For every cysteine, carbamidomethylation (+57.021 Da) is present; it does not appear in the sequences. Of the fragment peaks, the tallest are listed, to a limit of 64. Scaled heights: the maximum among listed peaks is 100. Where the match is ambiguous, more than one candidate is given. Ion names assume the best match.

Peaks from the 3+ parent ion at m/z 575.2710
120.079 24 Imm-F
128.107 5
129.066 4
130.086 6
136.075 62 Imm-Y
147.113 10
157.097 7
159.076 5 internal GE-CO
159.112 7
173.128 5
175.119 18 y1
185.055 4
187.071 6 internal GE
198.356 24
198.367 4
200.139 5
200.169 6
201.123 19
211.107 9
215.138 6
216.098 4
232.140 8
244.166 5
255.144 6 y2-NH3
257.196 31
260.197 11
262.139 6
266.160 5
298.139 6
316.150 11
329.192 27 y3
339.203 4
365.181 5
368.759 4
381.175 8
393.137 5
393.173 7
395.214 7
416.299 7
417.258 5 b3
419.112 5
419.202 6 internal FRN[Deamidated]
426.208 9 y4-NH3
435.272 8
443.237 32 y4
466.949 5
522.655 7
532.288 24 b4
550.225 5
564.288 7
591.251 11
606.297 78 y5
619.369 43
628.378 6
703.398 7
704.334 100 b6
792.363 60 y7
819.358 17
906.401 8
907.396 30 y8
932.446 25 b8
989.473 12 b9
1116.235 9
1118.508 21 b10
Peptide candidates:
#1 IFRN[Deamidated]GDLDGEYNGPR | 98%
Molecular formula: C74H110N22O26 | Error: -2.9 ppm | Cleavages seen: 10 of 14 | Measured neutral mass: 1722.791 Da

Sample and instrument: The biological source of the sample is Schistosoma mansoni. The sample: material: esophageal fragment of adult worm; time: adult, 45 days after mouse infection. The peptides come from proteins digested with trypsin. The instrument was Q Exactive HF.